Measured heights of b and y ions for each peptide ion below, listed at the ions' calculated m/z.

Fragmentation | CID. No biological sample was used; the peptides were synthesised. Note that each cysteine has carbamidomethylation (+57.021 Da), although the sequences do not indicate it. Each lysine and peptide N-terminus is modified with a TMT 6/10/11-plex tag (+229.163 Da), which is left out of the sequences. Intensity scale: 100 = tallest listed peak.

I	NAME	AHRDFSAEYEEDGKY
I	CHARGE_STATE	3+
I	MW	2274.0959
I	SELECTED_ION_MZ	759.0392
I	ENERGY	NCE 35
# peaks
297.687   1 <b3++>
301.207   2 <b1>
355.201   14 <b4++>
420.719   1 <y5++>
428.735   2 <b5++>
438.266   4 <b2>
472.251   3 <b6++>
485.240   1 <y6++>
507.770   9 <b7++>
539.339   3 <y2>
572.291   38 <b8++>
594.367   2 <b3>
596.361   56 <y3>
631.293   2 <y8++>
653.823   19 <b9++>
709.394   10 <b4>
710.328   6 <y10++>
711.387   22 <y4>
718.344   41 <b10++>
782.865   22 <b11++>
783.862   4 <y11++>
840.430   100 <y5>
841.375   20 <y12++>
856.463   1 <b5>
868.889   3 <b13++>
919.426   3 <y13++>
943.495   1 <b6>
969.473   16 <y6>
987.955   4 <y14++>
1014.532   2 <b7>
1132.536   13 <y7>
1143.574   6 <b8>
1261.579   1 <y8>
1435.680   1 <b10>
1566.716   3 <y11>
1679.750   1 <b12>

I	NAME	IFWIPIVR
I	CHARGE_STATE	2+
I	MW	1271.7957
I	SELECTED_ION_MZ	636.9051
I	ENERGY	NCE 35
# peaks
274.187   2 <y2>
343.254   35 <b1>
484.324   25 <y4>
490.323   24 <b2>
597.408   16 <y5>
676.402   40 <b3>
783.488   34 <y6>
789.486   85 <b4>
886.539   2 <b5>
930.556   100 <y7>
999.623   19 <b6>
1098.691   15 <b7>

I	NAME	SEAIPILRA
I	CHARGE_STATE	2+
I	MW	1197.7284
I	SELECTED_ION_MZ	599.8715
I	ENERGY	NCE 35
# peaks
246.156   2 <y2>
317.202   11 <b1>
341.734   7 <y6++>
359.240   3 <y3>
446.245   33 <b2>
472.324   1 <y4>
517.282   43 <b3>
555.348   62 <b8++>
569.377   45 <y5>
630.366   100 <b4>
682.461   13 <y6>
727.419   5 <b5>
753.498   37 <y7>
840.503   39 <b6>
882.541   16 <y8>
953.587   14 <b7>

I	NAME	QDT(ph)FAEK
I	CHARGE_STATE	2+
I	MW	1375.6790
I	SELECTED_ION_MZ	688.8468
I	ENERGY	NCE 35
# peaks
358.229   9 <b1>
376.276   29 <y1>
452.723   1 <y5++>
473.256   47 <b2>
505.318   20 <y2>
576.355   27 <y3>
654.270   6 <b3>
723.424   100 <y4>
801.338   2 <b4>
872.375   10 <b5>
904.438   16 <y5>
1001.418   15 <b6>
1019.465   6 <y6>

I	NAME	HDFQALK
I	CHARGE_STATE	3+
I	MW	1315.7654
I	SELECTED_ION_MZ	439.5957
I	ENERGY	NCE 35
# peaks
241.632   1 <b2++>
245.184   4 <y2++>
280.702   2 <y3++>
315.166   8 <b3++>
344.731   10 <y4++>
367.229   3 <b1>
376.276   49 <y1>
379.195   43 <b4++>
414.714   100 <b5++>
418.266   5 <y5++>
471.256   19 <b6++>
482.256   7 <b2>
489.360   36 <y2>
560.397   33 <y3>
629.324   16 <b3>
688.456   2 <y4>
757.383   2 <b4>
828.420   3 <b5>

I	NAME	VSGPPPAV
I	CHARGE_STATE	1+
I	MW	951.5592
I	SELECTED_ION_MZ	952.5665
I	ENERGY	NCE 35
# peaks
286.176   8 <y3>
329.239   37 <b1>
383.229   49 <y4>
416.271   55 <b2>
473.292   83 <b3>
480.282   100 <y5>
537.303   9 <y6>
570.345   55 <b4>
624.335   10 <y7>
667.398   11 <b5>
764.450   2 <b6>
835.488   36 <b7>